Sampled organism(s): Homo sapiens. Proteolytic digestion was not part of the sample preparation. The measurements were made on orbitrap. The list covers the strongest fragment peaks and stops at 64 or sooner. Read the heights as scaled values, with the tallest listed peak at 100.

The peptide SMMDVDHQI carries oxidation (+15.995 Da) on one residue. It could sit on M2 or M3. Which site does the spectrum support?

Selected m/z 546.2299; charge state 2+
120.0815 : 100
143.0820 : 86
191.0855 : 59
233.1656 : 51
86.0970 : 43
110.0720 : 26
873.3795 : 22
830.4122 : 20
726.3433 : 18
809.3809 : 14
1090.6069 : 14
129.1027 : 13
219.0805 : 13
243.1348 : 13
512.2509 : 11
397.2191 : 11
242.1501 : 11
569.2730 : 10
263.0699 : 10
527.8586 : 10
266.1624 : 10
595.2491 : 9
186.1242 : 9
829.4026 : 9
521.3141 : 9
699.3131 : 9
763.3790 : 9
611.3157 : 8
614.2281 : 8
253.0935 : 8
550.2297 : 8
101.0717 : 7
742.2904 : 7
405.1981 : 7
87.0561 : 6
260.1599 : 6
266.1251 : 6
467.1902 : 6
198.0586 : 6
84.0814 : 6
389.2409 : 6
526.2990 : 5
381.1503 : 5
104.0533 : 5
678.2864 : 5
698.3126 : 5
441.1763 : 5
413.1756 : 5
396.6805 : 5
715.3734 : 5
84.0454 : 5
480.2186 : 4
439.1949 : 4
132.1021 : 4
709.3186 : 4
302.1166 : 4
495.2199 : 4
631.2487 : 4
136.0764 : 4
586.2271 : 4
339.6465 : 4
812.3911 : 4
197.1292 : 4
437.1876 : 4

A fit to b2 at 219.0805 and y7 at 873.3795 is obtained with M3 and not with M2. The site is M3, and the peptide is written SMM(+15.99)DVDHQI.

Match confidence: 0.99
Explained peaks:
ion	m/z
a2	191.0855
imm(L/I)	86.0970
imm(H)	110.0720
y7	873.3795
y6	726.3433
y7-64	809.3809
b2	219.0805
y2-17	243.1348
y4	512.2509
y3	397.2191
y2-18	242.1501
y5	611.3157
imm(Q)	101.0717
y2	260.1599
DVDH internal	467.1902
DHQ internal	381.1503
imm(M)	104.0533
imm(Q-17)	84.0454
VDHQ internal	480.2186
y1	132.1021
y6-17	709.3186
b3-64	302.1166
y4-17	495.2199